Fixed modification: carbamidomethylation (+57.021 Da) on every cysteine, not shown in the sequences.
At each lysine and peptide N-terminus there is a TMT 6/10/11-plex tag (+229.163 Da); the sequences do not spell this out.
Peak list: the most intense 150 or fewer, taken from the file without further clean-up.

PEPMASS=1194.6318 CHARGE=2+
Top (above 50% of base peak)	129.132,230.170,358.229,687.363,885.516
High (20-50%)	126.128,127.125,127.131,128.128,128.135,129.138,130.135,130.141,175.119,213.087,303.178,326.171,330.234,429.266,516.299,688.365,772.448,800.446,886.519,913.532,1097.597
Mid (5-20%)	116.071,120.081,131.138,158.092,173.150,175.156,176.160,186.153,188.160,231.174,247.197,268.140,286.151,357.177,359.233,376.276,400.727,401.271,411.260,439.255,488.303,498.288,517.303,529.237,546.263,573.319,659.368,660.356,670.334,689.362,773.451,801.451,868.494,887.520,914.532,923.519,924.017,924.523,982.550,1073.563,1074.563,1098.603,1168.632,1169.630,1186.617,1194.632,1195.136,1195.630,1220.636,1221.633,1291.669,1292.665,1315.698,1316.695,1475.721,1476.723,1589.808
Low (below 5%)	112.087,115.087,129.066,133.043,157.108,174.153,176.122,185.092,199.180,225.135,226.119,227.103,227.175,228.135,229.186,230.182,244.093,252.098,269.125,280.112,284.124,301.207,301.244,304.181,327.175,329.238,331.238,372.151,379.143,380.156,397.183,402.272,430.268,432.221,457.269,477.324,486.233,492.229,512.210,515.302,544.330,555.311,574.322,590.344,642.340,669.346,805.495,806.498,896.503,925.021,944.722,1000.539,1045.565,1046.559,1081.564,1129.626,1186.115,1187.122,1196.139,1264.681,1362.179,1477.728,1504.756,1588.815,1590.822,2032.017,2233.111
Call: QASGNLLCFAPDLIINEQR
Posterior probability: 0.99
Alternative assignments: n/a
PTMs: only the fixed ones
Elemental formula: C101[13C]4H171N28[15N]O32S
Precursor error: +0.8 ppm
Species: Mus musculus
Peak assignments: 112.087 is Imm-R-NH3; 120.081 is Imm-F; 126.128 is reporter; 127.125 is reporter; 127.131 is reporter; 128.128 is reporter; 128.135 is reporter; 129.132 is reporter; 129.138 is reporter; 130.135 is reporter; 130.141 is reporter; 131.138 is reporter; 133.043 is Imm-C(cam); 157.108 is y1-H2O; 158.092 is y1-NH3; 175.119 is y1; 176.122 is y1 iso1; 185.092 is int(PD-CO); 199.180 is int(LL-CO); 213.087 is int(PD); 227.175 is int(LL); 228.135 is int(NL); 230.170 is cleaved tag; 231.174 is cleaved tag iso1; 244.093 is int(NE); 284.124 is int(APD); 286.151 is y2-NH3; 303.178 is y2; 304.181 is y2 iso1; 326.171 is int(PDL); 327.175 is int(PDL) iso1; 330.234 is a1; 331.238 is a1 iso1; 357.177 is int(INE); 358.229 is b1; 359.233 is b1 iso1; 372.151 is int(NEQ); 379.143 is int(CFA); 401.271 is a2; 402.272 is a2 iso1; 411.260 is b2-H2O; 429.266 is b2; 430.268 is b2 iso1; 432.221 is y3; 439.255 is int(PDLI); 488.303 is a3; 492.229 is int(LCFA); 498.288 is b3-H2O; 516.299 is b3; 517.303 is b3 iso1; 529.237 is y4-NH3; 546.263 is y4; 555.311 is b4-H2O; 573.319 is b4; 574.322 is b4 iso1; 659.368 is a5; 669.346 is b5-H2O; 670.334 is b5-NH3; 687.363 is b5; 688.365 is b5 iso1; 772.448 is a6; 773.451 is a6 iso1; 800.446 is b6; 801.451 is b6 iso1; 868.494 is y7-NH3; 885.516 is y7; 886.519 is y7 iso1; 887.520 is y7 iso2; 896.503 is b7-NH3; 913.532 is b7; 914.532 is b7 iso1; 1000.539 is y8; 1045.565 is a8; 1073.563 is b8; 1074.563 is b8 iso1; 1097.597 is y9; 1098.603 is y9 iso1; 1168.632 is y10; 1169.630 is y10 iso1; 1186.115 is parent-NH3²⁺; 1186.617 is parent-NH3²⁺ iso1; 1187.122 is parent-NH3²⁺ iso2; 1194.632 is parent²⁺; 1195.136 is parent²⁺ iso1; 1195.630 is parent²⁺ iso2; 1196.139 is parent²⁺ iso3; 1220.636 is b9; 1221.633 is b9 iso1; 1291.669 is b10; 1292.665 is b10 iso1; 1315.698 is y11; 1316.695 is y11 iso1; 1475.721 is y12; 1476.723 is y12 iso1; 1477.728 is y12 iso2; 1588.815 is y13

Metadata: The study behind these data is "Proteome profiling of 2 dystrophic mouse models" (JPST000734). Sample: Mus musculus. Conditions of this sample: strain: C57BL/6 background; material: tibialis anterior muscle; health: mixed: healthy and Duchenne muscular dystrophy models; multiplexed genotypes: wild type, mdx, mdx52 (3 mice each); fraction: IEF fraction 39. Protease: trypsin. Instrument: Q Exactive, HCD.